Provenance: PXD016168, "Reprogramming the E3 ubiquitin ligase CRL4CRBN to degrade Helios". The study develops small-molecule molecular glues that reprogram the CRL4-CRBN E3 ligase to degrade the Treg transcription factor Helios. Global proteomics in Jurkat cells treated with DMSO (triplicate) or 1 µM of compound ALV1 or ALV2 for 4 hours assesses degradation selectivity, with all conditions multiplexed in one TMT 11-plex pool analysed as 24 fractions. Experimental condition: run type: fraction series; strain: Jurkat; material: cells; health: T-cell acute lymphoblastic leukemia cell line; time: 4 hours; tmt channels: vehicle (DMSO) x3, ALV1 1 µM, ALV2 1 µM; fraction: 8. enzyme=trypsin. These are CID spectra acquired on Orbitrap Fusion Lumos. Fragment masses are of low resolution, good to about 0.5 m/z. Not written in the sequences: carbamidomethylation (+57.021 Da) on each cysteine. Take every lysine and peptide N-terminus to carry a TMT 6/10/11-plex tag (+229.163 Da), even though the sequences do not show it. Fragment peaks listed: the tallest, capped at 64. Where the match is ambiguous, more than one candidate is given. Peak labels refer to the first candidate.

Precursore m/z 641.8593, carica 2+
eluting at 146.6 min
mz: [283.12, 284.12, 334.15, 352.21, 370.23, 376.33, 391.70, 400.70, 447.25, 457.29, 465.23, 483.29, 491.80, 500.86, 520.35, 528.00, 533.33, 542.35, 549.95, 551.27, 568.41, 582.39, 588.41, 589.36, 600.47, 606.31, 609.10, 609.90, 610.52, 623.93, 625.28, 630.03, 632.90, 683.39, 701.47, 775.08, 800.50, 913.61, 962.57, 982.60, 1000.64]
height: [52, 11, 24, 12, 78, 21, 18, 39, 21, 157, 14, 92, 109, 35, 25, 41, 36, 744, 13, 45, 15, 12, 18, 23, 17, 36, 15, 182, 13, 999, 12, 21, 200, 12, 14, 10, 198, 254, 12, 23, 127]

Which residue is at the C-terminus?
The residue is tyrosine (Y).

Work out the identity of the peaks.
* 283.12 = y2
* 370.23 = y3
* 483.29 = y4
* 632.90 = p-H2O(2+)
* 701.47 = b4
* 800.50 = b5
* 913.61 = b6
* 982.60 = b7-H2O
* 1000.64 = b7

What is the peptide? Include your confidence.
* ELQTVLSTY: 0.99

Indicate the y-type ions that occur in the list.
y2, y3 and y4.

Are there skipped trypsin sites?
None were missed.

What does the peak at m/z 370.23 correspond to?
m/z 370.23 is identified as y3, representing the last 3 residues (STY), charge 1+.